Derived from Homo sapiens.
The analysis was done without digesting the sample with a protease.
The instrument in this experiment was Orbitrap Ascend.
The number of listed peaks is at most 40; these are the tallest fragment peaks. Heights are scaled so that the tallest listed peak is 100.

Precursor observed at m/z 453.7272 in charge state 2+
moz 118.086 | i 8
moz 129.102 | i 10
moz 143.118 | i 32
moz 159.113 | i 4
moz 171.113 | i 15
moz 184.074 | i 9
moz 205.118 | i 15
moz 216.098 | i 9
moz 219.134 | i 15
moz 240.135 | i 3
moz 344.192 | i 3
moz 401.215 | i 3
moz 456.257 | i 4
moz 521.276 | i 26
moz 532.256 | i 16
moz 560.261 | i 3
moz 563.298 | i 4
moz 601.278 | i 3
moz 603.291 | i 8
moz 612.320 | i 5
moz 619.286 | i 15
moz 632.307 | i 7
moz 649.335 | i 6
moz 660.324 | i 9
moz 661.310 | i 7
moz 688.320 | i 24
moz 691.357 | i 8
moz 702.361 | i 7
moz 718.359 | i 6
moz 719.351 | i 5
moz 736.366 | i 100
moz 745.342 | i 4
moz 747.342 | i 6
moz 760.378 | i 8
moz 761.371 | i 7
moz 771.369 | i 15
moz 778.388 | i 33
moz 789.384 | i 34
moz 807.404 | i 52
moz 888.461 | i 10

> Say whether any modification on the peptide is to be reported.
No, none.

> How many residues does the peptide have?
Peptide length = 9 residues.

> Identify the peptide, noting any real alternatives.
GASQRGMTV - 99%

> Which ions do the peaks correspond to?
778.39 y7; 688.32 b7; 219.13 y2; 216.10 b3; 660.32 a7; 691.36 y6; 118.09 y1; 760.38 y7-H2O; 563.30 y5
Apparently also in the isolation window: VASQKGMSV, charge 2, m/z 453.74; its peaks: 171.11 b2; 205.12 y2; 521.28 y5; 649.34 y6; 702.36 b7; 736.37 y7; 807.40 y8